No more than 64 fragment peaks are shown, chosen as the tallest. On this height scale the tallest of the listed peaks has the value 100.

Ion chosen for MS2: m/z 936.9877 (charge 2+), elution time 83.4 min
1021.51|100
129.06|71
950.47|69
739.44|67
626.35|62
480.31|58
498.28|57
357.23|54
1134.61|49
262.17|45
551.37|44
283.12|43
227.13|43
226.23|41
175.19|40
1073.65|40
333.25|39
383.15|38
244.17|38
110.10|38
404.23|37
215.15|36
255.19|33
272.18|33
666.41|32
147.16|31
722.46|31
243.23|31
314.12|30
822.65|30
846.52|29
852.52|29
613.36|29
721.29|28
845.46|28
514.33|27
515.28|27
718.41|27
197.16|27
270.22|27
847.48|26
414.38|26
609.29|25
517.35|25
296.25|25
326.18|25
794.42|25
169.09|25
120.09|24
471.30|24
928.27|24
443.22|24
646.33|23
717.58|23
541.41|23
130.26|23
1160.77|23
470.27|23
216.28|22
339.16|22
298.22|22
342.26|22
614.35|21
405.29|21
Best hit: [+26.0157]-LDKDQLIAGVQDAFADK (85%)
PTMs: an acetaldehyde adduct on the N-terminus
Monoisotopic mass: 1871.9629 Da
Explained intensity: 46%
Bonds covered: 14 of 16
Fragment assignments: 120.09 immonium F | 129.06 y1-H2O | 147.16 y1 | 227.13 a2 | 255.19 b2 | 262.17 y2 | 333.25 y3 | 383.15 b3 | 470.27 a4 | 480.31 y4 | 498.28 b4 | 551.37 y5 | 609.29 b5-NH3 | 626.35 b5 | 666.41 y6 | 722.46 b6-NH3 | 739.44 b6 | 794.42 y7 | 852.52 b7 | 928.27 parent-H2O++ | 950.47 y9 | 1021.51 y10 | 1134.61 y11

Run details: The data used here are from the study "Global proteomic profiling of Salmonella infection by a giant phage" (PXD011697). The origin of the sample is Salmonella phage SPN3US. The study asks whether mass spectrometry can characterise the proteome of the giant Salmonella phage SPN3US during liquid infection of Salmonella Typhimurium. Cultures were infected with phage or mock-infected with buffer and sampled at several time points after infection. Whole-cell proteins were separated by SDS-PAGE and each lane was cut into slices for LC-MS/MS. Recorded for this sample: material: cells; medium: M9CA medium with glucose. Enzyme: trypsin. Acquired on Orbitrap Fusion Lumos. Fragment tolerance: 0.5 m/z.